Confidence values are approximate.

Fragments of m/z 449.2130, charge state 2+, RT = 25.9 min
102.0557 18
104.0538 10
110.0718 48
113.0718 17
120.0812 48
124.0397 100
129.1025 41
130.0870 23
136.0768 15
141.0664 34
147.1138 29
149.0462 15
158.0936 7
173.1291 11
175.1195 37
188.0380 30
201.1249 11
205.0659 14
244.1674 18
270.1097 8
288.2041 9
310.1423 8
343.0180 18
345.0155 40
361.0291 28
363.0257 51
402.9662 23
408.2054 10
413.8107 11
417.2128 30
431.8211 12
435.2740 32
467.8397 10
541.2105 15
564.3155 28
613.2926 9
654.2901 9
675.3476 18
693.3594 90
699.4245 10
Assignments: [(175.1195, "y1"), (288.2041, "y2"), (435.2740, "y3"), (564.3155, "y4"), (693.3594, "y5"), (205.0659, "b2"), (158.0936, "y1-NH3"), (675.3476, "y5-H2O"), (141.0664, "b2-CH4SO"), (270.1097, "b3-CH4SO"), (417.2128, "parent-CH4SO^2"), (102.0557, "imm E"), (104.0538, "imm M"), (120.0812, "imm F")]
Top hit: GM[+15.9949]EEFLR (prob. 99%)
Modifications: oxidation on M2; Precursor error: +5.8 ppm; Matched intensity: 39%; Bonds covered: 5 of 6; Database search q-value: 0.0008; Source protein: Protein ATP12, mitochondrial (ATP12, P22135); Species: Saccharomyces cerevisiae

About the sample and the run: Material from Saccharomyces cerevisiae was analysed. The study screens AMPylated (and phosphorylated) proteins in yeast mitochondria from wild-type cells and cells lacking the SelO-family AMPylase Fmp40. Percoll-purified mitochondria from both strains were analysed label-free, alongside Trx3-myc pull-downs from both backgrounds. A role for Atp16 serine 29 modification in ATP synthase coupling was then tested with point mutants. Recorded for this sample: material: mitochondria; genotype: wild type; method: Orbitrap Exploris 480, DDA positive mode. Proteins were cut into peptides with trypsin. The spectra were recorded with HCD fragmentation.